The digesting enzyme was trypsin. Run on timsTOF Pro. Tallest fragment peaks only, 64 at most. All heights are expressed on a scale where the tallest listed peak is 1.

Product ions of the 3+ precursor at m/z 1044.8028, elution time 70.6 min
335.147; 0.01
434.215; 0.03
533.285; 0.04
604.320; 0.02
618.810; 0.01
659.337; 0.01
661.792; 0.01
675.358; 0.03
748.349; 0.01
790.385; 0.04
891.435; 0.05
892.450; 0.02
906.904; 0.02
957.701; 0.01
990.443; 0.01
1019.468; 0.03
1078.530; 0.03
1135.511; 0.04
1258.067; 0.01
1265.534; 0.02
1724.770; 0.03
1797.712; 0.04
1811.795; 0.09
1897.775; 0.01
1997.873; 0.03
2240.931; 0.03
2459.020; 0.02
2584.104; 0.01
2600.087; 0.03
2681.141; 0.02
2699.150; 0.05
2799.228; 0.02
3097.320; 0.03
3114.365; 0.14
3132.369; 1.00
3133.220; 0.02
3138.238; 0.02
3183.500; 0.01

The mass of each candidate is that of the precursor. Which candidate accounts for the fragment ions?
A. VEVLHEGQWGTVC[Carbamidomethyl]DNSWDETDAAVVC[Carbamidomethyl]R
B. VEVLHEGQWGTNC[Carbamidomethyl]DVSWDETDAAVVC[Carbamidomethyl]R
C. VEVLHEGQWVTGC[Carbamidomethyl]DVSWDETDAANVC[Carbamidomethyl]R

VEVLHEGQWGTVC[Carbamidomethyl]DNSWDETDAAVVC[Carbamidomethyl]R, choice A.

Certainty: near certain, 99%
Ion assignments: 335.15 [y2] | 434.22 [y3] | 533.29 [y4] | 604.32 [y5] | 618.81 [b11++] | 659.34 [b12-H2O++] | 675.36 [y6] | 748.35 [b13++] | 790.39 [y7] | 891.44 [y8] | 892.45 [b8] | 990.44 [b17-H2O++] | 1078.53 [b9] | 1135.51 [y10] | 1724.77 [b15] | 1797.71 [y15] | 1811.80 [b16] | 1997.87 [b17] | 2240.93 [y19] | 2600.09 [b23] | 2681.14 [b24-H2O] | 2699.15 [b24] | 3132.37 [prec]